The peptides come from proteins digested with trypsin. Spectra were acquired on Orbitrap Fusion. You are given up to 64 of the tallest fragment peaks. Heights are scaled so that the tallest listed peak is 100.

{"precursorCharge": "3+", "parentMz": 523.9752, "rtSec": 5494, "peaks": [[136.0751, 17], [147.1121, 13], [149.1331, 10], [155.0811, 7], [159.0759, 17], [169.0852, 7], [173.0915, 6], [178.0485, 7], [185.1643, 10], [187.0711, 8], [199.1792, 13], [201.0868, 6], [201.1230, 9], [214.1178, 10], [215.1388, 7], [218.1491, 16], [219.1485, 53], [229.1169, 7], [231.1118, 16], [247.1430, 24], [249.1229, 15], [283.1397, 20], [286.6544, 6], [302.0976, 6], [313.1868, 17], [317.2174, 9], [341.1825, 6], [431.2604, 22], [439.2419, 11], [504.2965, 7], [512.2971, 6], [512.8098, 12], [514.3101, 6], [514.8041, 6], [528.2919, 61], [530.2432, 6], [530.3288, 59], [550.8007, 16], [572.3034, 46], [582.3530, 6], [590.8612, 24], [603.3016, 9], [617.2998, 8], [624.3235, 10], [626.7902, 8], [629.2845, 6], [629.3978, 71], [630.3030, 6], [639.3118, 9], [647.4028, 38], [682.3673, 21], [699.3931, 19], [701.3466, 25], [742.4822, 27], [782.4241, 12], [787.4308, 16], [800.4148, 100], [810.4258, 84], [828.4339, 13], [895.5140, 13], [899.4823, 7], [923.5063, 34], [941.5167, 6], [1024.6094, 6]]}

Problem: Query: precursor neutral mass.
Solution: 1568.904 Da, i.e. (m/z − 1.00728) × 3.

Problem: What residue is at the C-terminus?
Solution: Lysine, i.e. K.

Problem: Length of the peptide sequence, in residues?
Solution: Peptide length = 14 residues.

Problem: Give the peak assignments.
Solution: 147.1121 y1 +K; 218.1491 y2 +A; 317.2174 y3 +V; 431.2604 y4 +N; 530.3288 y5 +V; 629.3978 y6 +V; 742.4822 y7 +I; 1024.6094 y10 +PGQ; 512.8098 y10 2+; 590.8612 y11 2+ +R; 647.4028 y12 2+ +L; 828.4339 b7; 941.5167 b8 +I; 201.1230 y2-NH3; 504.2965 y10-NH3 2+; 582.3530 y11-NH3 2+; 528.2919 b4-H2O; 682.3673 b6-H2O; 810.4258 b7-H2O; 923.5063 b8-H2O; 249.1229 a2; 155.0811 PG internal; 214.1178 VN internal; 283.1397 PGQ internal; 313.1868 VVN internal; 439.2419 RPGQ internal; 514.3101 FLRP internal

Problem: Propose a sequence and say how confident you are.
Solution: EFLRPGQIVVNVAK
Match confidence: 99%

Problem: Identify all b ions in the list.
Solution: b7 and b8.

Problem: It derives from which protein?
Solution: Glycerol-3-phosphate dehydrogenase [NAD(P)+] (gpsA, C0D0Q6, [Clostridium] asparagiforme), residues 102 to 115.

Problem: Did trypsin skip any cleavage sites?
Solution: There are none.